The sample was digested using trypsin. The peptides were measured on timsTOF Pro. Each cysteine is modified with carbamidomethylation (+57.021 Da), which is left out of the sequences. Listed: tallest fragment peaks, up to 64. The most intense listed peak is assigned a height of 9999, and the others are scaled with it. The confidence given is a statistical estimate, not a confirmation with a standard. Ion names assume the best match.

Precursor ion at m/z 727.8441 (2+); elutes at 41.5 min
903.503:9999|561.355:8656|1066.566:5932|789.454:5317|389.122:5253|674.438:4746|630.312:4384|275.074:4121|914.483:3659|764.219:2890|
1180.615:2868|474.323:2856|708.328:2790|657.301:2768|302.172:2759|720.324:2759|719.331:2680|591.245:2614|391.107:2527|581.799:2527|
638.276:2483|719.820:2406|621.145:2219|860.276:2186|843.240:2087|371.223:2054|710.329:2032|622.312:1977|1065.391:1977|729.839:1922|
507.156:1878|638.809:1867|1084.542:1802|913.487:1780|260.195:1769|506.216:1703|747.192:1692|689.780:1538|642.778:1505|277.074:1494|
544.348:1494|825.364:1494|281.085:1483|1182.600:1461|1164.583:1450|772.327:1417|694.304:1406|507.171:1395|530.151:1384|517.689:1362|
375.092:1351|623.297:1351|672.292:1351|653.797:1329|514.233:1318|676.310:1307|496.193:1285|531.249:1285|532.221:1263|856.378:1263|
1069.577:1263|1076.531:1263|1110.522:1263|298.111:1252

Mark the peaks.
903.503 is y(8), 561.355 is y(5), 1066.566 is y(9), 789.454 is y(7), 389.122 is b(3), 674.438 is y(6), 275.074 is b(2), 764.219 is b(6)-NH3, 1180.615 is y(10), 474.323 is y(4), 719.331 is precursor-NH3^2+, 581.799 is y(10)-H2O^2+, 1065.391 is b(9)-NH3, 260.195 is y(2), 506.216 is int(YNDI)

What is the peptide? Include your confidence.
NCNYNDISTLLK
How sure: 99%

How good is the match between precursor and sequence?
The expected m/z is 727.8508, making the error -9.3 ppm.

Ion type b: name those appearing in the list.
b2 and b3.

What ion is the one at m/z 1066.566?
The peak at m/z 1066.566 is y(9): the last 9 residues (YNDISTLLK), charge 1+.